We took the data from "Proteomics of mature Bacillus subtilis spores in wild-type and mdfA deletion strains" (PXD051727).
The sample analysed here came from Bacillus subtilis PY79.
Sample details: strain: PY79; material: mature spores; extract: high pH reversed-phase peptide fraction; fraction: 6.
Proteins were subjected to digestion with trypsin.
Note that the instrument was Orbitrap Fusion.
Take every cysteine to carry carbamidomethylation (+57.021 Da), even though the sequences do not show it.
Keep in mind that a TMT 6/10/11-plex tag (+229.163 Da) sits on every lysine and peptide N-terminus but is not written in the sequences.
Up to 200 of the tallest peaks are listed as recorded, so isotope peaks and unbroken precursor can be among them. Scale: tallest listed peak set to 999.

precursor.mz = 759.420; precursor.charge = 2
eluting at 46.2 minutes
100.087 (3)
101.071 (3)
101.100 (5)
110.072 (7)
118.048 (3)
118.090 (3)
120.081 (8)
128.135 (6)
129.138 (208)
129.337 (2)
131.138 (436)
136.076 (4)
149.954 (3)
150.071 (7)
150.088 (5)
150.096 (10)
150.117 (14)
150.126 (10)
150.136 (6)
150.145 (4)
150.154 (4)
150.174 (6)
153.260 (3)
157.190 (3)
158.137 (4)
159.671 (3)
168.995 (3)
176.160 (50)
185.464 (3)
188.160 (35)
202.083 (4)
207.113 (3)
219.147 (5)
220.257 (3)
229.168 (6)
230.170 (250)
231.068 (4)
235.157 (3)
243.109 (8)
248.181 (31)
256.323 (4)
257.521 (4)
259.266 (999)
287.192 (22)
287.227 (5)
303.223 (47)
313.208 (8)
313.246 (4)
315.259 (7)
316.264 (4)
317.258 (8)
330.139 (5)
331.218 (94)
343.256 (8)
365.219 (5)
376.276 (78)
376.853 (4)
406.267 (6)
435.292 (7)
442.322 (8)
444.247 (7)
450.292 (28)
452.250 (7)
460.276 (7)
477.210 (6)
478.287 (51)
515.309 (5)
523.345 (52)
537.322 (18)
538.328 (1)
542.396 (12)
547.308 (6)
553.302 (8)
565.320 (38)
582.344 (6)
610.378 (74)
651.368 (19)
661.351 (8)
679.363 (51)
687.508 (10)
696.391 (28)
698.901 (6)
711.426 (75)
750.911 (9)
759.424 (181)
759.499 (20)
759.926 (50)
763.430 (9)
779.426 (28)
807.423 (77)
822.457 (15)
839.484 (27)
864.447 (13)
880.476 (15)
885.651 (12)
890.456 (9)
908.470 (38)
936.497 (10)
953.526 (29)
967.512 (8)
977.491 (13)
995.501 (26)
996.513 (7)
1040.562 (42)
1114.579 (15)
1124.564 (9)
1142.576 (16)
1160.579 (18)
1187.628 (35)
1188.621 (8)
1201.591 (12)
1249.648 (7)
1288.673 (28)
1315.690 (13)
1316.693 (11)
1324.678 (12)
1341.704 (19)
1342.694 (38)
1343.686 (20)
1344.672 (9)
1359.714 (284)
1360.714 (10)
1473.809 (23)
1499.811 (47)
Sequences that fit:
  TFSNQTSFK, 99%
Cleavages seen: 8 of 8; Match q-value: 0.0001; Protein: Endospore coat-associated protein YheC (yheC, O07544); Species: Bacillus subtilis; Observed mass: 1516.825 Da; Stretches of unproven order: none
Annotated peaks: y1 +K 376.276; y2 +F 523.345; y3 +S 610.378; y4 +T 711.426; y5 +Q 839.484; y6 +N 953.526; y7 +S 1040.562; y8 +F 1187.628; b1 +T 331.218; b2 +F 478.287; b3 +S 565.320; b4 +N 679.363; b5 +Q 807.423; b6 +T 908.470; b7 +S 995.501; b8 +F 1142.576; y5-NH3 822.457; y6-NH3 936.497; b2-H2O 460.276; b3-H2O 547.308; b4-H2O 661.351; b6-H2O 890.456; b7-H2O 977.491; b8-H2O 1124.564; a1 303.223; a2 450.292; a3 537.322; a4 651.368; a5 779.426; a6 880.476; a7 967.512; a8 1114.579; prec-NH3++ 750.911; prec++ 759.424; internal SNQ 330.139; internal FSNQ 477.210; Q immonium 101.071; F immonium 120.081; whole tag 230.170; tag reporter 128.135; tag reporter 129.138; tag reporter 131.138; a3 isotope 538.328; prec++ isotope 759.926; b7 isotope 996.513; y8 isotope 1188.621